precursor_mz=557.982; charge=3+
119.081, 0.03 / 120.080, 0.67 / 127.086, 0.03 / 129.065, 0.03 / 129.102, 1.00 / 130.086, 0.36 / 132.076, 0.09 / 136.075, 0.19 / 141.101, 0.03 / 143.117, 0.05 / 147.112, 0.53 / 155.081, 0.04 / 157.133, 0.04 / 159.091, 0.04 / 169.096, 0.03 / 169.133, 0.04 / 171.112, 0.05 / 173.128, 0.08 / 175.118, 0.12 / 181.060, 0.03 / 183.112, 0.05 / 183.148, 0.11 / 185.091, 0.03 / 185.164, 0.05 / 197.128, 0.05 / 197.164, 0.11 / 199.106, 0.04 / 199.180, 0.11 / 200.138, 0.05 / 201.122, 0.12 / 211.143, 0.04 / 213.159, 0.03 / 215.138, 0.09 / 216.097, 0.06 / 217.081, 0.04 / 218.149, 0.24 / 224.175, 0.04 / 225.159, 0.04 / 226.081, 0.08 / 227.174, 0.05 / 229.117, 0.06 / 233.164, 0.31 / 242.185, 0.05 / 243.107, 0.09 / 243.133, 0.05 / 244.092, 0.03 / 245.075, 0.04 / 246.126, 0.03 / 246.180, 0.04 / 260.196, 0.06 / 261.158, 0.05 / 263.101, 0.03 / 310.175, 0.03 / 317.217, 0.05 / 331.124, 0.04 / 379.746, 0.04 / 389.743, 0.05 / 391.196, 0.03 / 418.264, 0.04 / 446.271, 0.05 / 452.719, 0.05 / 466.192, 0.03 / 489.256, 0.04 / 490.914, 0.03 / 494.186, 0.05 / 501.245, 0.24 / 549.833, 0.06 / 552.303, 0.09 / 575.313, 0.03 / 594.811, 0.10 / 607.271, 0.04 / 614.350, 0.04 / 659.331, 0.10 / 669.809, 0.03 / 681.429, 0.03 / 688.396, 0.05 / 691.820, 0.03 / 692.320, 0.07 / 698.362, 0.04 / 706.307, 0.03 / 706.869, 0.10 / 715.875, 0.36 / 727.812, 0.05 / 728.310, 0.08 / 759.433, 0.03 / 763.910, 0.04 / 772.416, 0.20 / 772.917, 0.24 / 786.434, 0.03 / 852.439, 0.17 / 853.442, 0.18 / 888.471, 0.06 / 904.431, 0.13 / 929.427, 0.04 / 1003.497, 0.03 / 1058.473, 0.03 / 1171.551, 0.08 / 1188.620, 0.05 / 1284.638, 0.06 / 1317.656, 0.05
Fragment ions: y1-H2O at 129.102, y1 at 147.112, y1-NH3 at 130.086, y13^2 at 715.875, y14^2 isotope at 772.917, y14^2 at 772.416, y4-NH3^2 at 201.122, y12^2 at 659.331, b13^2 at 706.869, y11^2 at 594.811, prec-NH3^3 at 552.303, y2 at 260.196, y11 at 1188.620, b2 at 242.185, y3 at 317.217, y12 at 1317.656, b13-NH3^2 at 698.362, b2-H2O at 224.175, y7^2 at 379.746, b2-NH3 at 225.159, y4 at 418.264, b3-H2O^2 at 169.133, y14-NH3^2 at 763.910
Best hit: KLLEGEEDRLATGIK
Match confidence: 99%
Elemental formula: C72H126N20O25
Calculated mass: 1670.9203 Da
Bonds covered: 9 of 14
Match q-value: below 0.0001
Neutral mass: 1670.924 Da
Order not shown by the fragments: G5-D8, R9-A11

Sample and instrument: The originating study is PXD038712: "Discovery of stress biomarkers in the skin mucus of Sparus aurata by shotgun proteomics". Material from Sparus aurata was analysed. The sample: material: skin mucus; treatment: repeated net-handling. Digest: trypsin. Mass spectrometer used: Q Exactive.